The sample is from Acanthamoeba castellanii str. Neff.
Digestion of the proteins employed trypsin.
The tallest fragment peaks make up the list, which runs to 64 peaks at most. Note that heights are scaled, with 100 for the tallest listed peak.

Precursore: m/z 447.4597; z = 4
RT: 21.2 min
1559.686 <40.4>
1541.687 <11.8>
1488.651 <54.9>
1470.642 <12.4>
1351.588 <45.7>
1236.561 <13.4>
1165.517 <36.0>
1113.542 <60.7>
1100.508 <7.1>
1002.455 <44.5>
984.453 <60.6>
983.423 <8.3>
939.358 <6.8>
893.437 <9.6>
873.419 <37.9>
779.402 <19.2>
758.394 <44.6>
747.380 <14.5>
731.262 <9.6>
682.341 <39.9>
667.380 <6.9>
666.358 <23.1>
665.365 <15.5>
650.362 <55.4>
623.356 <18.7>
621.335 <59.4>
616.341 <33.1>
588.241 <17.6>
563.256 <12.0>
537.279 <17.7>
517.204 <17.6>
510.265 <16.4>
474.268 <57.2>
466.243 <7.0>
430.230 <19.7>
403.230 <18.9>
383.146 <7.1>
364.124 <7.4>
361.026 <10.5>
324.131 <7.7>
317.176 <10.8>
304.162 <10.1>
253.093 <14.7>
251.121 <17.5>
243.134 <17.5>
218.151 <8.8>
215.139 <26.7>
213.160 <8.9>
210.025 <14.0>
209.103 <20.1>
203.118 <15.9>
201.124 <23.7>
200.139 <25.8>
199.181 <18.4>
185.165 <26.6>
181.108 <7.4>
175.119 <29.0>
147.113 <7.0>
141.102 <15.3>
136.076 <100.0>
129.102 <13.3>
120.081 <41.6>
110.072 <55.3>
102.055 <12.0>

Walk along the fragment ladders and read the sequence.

The precursor ion (m/z 447.4597, charge 4+) has a neutral mass of 1785.810 Da.

y series (read from the C-terminus; start 19.018, water plus a proton):
y1 175.119: +156.101 = R
y2 304.162: +129.043 = E
y3 403.230: +99.068 = V
y4 474.268: +71.038 = A
y5 621.335: +147.067 = F
y6 758.394: +137.059 = H
y7 873.419: +115.025 = D
y8 1002.455: +129.036 = E
y9 1165.517: +163.062 = Y
y10 1236.561: +71.044 = A
y11 1351.588: +115.027 = D
y12 1488.651: +137.063 = H
y13 1559.686: +71.035 = A
From the end of the y ladder to the whole peptide (MH+): 227.13 = tentatively A + R, or L/I + N, or Q + V, order unknown

Putting the steps together: [227.13 Da]AHDAYEDHFAVER. This is not a full sequence.

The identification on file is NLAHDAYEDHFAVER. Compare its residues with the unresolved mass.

227.13 Da is NL, whose residues add up to 227.127.
Whole peptide: calculated 1785.807 Da, measured 1785.810.

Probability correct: 0.99
Marked peaks:
  175.119 y1 +R
  304.162 y2 +E
  403.230 y3 +V
  474.268 y4 +A
  621.335 y5 +F
  758.394 y6 +H
  873.419 y7 +D
  1002.455 y8 +E
  1165.517 y9 +Y
  1236.561 y10 +A
  1351.588 y11 +D
  1488.651 y12 +H
  1559.686 y13 +A
  984.453 y8-H2O
  1470.642 y12-H2O
  1541.687 y13-H2O
  200.139 a2
  181.108 internal AH-CO
  209.103 internal AH
  253.093 internal HD
  324.131 internal AHD
  102.055 imm E
  110.072 imm H
  120.081 imm F
  136.076 imm Y